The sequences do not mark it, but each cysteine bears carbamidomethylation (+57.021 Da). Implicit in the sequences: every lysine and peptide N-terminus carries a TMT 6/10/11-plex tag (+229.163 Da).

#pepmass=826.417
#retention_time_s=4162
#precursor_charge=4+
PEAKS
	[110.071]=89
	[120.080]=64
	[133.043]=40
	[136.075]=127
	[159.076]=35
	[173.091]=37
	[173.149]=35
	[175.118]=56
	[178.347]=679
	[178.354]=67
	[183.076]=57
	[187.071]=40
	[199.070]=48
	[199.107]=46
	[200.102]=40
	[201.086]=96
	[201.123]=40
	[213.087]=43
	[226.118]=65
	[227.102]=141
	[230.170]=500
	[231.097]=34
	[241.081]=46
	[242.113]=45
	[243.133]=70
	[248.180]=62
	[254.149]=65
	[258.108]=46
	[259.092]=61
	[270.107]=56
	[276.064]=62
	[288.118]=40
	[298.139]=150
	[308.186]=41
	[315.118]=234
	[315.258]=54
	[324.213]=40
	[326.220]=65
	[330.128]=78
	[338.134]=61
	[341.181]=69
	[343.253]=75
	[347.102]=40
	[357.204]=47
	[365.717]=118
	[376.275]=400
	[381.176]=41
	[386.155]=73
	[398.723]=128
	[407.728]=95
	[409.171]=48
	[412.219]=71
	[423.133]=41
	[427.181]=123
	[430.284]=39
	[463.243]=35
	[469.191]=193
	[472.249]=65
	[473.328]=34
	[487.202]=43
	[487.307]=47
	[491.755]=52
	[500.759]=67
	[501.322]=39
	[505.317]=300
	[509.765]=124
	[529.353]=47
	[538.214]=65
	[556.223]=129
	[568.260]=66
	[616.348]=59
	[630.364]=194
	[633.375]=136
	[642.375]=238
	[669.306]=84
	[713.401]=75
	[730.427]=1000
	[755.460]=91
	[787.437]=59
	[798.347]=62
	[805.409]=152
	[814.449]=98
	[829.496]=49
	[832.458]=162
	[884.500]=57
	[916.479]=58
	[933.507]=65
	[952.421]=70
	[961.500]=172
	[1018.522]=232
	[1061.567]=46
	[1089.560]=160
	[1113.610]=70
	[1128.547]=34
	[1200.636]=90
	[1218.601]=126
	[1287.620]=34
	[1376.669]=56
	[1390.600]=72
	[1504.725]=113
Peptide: IGTETTEGAESAQPEAEELEATVPQEK, 99%
Calculated monoisotopic mass: 3301.6455 Da
Intensity explained: 50%
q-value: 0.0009
Precursor neutral mass: 3301.639 Da
Stretches of unproven order: G2-T3, S11-A12, P14-T22
Matched peaks: 230.17 is cleaved tag, 258.11 is internal-EGA, 270.11 is internal-GTE-H2O, 288.12 is internal-GTE, 298.14 is internal-PEA, 308.19 is y3-H2O++, 315.26 is a1, 330.13 is internal-EAE, 343.25 is b1, 357.20 is y4-NH3++, 365.72 is y4++, 376.28 is y1, 427.18 is internal-PEAE, 473.33 is a3, 487.31 is y2-H2O, 501.32 is b3, 505.32 is y2, 556.22 is internal-PEAEE, 616.35 is y3-NH3, 630.36 is b4, 633.38 is y3, 669.31 is internal-PEAEEL, 713.40 is b5-H2O, 730.43 is y4, 814.45 is b6-H2O, 829.50 is y5, 832.46 is b6, 933.51 is a7, 961.50 is b7, 1018.52 is b8, 1061.57 is a9, 1089.56 is b9, 1218.60 is b10, 1287.62 is b11-H2O, 1376.67 is b12, 1504.73 is b13

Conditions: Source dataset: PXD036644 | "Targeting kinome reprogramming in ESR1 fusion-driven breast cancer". Species listed for the study: Homo sapiens and Mus musculus. Sample details: material: patient-derived xenograft tumor; clinical group: ER-positive breast cancer; fraction: 04. Digestion: trypsin. Peptides were fragmented with HCD and the spectra were recorded on LTQ Orbitrap.